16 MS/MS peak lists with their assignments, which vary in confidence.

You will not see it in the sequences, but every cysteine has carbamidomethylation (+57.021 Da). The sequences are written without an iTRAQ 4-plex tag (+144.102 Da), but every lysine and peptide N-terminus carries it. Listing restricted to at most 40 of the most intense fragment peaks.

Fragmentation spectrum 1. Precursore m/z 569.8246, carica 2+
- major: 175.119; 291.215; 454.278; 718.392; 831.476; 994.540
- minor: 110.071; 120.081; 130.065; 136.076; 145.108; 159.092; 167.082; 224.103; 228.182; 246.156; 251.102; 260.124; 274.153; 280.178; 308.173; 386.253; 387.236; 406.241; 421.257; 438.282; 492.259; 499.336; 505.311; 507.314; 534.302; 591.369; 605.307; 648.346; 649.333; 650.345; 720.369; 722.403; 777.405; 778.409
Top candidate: YIIGMLER
Probability: 95%
Lower-ranked matches: -
Mods: only the fixed ones
Matched peaks: imm. Y 136.076; intact tag 145.108; y1 175.119; a1 280.178; b1 308.173; b2 421.257; y5 605.307; y6 718.392; b5 722.403; y7 831.476

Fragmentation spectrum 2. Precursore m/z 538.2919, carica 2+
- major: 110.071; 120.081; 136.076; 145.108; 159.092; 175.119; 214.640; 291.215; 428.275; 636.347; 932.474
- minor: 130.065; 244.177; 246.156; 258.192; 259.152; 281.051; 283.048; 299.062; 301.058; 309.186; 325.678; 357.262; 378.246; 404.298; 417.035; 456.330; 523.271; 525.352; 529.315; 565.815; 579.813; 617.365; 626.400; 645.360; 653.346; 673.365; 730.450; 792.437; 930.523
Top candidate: unassigned

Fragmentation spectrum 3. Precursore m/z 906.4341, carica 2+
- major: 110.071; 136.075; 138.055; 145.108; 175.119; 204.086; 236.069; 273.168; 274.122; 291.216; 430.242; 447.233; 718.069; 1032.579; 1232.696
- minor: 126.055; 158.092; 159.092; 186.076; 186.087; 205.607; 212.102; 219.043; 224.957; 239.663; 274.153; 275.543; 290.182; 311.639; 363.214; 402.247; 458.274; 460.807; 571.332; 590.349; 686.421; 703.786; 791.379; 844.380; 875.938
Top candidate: no confident match

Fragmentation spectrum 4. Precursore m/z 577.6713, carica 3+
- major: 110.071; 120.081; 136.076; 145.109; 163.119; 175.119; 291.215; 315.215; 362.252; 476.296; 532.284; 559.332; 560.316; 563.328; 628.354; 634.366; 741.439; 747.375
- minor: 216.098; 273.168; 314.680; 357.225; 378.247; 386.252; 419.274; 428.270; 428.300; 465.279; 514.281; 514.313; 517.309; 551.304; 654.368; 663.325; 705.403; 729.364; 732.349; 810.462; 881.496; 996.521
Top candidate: unidentified

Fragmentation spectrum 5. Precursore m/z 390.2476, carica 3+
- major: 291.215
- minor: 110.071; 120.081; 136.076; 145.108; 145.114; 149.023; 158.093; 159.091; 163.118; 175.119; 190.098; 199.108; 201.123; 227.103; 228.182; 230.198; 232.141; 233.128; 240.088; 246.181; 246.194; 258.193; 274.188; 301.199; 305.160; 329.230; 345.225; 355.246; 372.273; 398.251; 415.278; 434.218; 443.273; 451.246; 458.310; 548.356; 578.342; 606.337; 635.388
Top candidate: no reliable match

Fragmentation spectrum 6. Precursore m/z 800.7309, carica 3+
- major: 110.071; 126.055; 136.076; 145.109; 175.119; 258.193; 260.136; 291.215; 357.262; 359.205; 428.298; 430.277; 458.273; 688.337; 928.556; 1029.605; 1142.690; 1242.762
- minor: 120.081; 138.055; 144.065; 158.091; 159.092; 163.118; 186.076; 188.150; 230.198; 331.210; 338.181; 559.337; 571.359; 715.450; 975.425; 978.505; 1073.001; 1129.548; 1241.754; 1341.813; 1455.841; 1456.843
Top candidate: unidentified

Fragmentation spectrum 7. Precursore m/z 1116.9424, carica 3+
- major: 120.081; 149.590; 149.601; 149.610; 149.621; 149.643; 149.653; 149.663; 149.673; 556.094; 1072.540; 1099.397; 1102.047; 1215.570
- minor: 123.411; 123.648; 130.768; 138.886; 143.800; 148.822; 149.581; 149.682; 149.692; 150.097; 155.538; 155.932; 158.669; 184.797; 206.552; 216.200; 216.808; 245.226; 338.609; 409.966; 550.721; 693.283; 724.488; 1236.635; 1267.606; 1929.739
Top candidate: none found

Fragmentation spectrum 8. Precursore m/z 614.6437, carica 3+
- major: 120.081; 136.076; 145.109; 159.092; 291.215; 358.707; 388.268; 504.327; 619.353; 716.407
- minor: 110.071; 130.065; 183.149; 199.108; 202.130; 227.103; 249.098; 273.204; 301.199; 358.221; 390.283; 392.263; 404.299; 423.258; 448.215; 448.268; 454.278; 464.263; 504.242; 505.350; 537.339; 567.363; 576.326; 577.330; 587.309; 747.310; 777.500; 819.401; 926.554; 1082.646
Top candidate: no peptide assigned

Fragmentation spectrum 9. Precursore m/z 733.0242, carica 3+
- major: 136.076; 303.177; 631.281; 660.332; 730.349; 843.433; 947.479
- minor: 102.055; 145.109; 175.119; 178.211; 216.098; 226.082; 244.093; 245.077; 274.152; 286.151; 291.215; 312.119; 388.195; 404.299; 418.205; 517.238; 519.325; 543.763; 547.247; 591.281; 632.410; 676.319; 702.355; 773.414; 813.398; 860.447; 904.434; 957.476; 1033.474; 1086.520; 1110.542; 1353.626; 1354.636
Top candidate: no peptide assigned

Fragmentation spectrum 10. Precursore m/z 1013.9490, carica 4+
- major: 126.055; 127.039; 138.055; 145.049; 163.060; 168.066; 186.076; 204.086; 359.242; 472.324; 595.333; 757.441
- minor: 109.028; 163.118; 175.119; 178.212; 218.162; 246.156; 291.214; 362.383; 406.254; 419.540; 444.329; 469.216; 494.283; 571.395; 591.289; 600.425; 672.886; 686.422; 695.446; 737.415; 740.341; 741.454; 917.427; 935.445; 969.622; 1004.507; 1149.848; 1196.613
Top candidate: no confident match

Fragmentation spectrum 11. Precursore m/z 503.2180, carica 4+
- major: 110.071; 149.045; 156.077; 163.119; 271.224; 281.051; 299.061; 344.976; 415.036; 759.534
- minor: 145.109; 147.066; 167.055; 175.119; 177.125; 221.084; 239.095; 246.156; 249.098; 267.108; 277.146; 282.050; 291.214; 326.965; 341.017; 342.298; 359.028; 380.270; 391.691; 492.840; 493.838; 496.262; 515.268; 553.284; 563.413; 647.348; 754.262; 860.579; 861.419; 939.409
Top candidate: unidentified

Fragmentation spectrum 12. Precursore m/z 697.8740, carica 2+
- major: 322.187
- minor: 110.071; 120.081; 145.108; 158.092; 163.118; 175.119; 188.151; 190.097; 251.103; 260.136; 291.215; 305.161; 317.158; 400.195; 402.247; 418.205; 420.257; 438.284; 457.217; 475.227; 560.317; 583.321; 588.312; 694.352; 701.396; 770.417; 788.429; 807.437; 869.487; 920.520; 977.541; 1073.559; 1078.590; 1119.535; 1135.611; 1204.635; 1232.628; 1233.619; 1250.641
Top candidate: unassigned

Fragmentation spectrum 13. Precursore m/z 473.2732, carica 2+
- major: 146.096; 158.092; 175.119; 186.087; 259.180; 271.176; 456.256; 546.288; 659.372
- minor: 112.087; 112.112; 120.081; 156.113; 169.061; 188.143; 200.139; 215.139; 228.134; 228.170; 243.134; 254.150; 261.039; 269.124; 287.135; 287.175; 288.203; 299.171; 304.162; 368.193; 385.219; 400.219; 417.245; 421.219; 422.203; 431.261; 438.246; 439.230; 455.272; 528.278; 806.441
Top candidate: not identified

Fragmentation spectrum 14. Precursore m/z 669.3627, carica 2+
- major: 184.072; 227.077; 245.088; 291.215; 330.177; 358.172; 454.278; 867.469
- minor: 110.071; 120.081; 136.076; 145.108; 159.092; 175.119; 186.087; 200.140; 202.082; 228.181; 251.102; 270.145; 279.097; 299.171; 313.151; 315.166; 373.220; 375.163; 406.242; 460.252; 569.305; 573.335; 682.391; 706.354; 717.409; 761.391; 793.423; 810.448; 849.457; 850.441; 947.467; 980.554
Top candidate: unknown

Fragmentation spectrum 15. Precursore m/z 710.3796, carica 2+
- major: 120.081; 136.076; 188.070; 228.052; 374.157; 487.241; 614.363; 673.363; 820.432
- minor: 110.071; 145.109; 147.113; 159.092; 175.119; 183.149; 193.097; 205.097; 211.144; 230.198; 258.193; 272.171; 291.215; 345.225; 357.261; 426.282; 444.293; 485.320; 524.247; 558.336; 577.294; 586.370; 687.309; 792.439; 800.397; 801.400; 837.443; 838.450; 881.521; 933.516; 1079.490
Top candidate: no peptide assigned

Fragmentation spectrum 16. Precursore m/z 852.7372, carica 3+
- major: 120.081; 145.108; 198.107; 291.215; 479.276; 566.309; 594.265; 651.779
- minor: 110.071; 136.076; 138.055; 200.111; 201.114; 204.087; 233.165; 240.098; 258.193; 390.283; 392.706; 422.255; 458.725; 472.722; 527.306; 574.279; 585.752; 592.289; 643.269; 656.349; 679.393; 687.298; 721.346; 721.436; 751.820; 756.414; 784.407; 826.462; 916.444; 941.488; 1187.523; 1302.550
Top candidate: no confident match

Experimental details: Organism of origin: Mus musculus. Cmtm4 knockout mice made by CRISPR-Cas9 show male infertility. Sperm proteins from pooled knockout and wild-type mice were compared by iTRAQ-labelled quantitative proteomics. Recorded for this sample: material: sperm; itraq mix: Cmtm4 knockout and wild type. The sample was digested using trypsin. The mass spectrometer used for acquisition was Q Exactive.